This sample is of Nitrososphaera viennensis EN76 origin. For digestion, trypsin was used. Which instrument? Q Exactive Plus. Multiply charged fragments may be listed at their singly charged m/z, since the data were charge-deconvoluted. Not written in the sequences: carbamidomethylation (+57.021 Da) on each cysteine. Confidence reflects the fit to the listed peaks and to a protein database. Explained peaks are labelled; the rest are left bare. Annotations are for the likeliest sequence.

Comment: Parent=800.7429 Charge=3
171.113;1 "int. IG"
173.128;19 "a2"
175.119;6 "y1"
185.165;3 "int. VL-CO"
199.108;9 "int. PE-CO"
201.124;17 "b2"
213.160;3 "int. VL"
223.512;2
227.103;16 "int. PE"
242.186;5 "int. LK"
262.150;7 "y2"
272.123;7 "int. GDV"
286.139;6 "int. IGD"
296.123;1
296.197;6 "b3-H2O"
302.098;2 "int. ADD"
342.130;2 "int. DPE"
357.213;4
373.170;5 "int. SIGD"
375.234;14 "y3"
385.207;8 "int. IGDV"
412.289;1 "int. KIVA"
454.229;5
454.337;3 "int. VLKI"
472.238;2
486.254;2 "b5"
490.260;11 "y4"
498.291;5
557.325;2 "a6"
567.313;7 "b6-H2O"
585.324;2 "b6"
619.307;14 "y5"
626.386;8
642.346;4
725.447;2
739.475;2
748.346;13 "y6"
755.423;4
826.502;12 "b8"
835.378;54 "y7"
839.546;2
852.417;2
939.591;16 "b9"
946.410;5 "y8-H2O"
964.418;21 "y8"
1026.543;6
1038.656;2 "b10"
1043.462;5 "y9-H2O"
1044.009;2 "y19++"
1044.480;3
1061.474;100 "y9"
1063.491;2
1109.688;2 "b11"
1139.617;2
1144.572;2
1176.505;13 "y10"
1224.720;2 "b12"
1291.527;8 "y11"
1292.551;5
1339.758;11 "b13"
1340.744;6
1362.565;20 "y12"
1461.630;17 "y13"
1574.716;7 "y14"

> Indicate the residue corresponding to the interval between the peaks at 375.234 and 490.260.
Delta = 115.026; match: aspartate (D) (residue mass 115.027).

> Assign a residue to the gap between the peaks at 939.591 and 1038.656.
Gap 99.065: valine (V), residue mass 99.068.

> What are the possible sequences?
#1 LSIGDVLKIVADDPESEEDISR | 99%

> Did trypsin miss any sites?
1 skipped, after K8.

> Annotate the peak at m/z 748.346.
The ion y6 gives the peak at m/z 748.346; it corresponds to the last 6 residues (EEDISR), charge 1+.

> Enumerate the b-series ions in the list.
b2, b5, b6, b8, b9, b10, b11, b12 and b13.